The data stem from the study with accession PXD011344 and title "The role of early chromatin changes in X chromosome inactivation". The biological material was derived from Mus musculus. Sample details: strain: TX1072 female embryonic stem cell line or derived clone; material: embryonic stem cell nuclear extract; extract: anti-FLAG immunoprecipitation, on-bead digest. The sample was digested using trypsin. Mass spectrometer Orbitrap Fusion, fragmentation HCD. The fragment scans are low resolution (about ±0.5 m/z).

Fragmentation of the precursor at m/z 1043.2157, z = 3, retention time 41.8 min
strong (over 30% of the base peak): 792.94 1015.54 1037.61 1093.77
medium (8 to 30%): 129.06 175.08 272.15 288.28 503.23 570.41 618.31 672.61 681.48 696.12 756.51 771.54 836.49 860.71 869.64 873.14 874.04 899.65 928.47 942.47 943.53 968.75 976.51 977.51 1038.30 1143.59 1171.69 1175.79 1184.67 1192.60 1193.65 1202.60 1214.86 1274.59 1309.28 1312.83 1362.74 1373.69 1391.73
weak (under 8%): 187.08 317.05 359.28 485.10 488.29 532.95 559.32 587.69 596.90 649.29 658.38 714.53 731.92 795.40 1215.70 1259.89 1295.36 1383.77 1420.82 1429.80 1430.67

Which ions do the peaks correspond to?
175.08 y1+ +R; 288.28 y2+ +L; 488.29 y4+ +AE; 714.53 y6+ +LL; 942.47 y8+ +PM; 1184.67 y10+ +QN; 1312.83 y11+ +Q; 1383.77 y12+ +A; 756.51 y13++ +K; 869.64 y15++ +PE; 968.75 y17++ +PT; 1175.79 y21++; 1429.80 y25++; 649.29 b5+; 977.51 b8+ +EQA; 532.95 b9++ +S; 1192.60 b10+ +Q; 596.90 b10++; 696.12 b12++ +PT; 1093.77 b19++; 899.65 b16-H2O++; 1362.74 a12+; 873.14 b15++ or y23+++; 1037.61 precursor-H2O+++; 943.53 y8+ isotope; 1193.65 b10+ isotope

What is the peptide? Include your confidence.
1) LRLEHEQASQPTPEKAQQNPMLLAELR - near certain, 99%

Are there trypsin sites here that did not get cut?
Yes, 2; the enzyme did not cut after R2 and K15.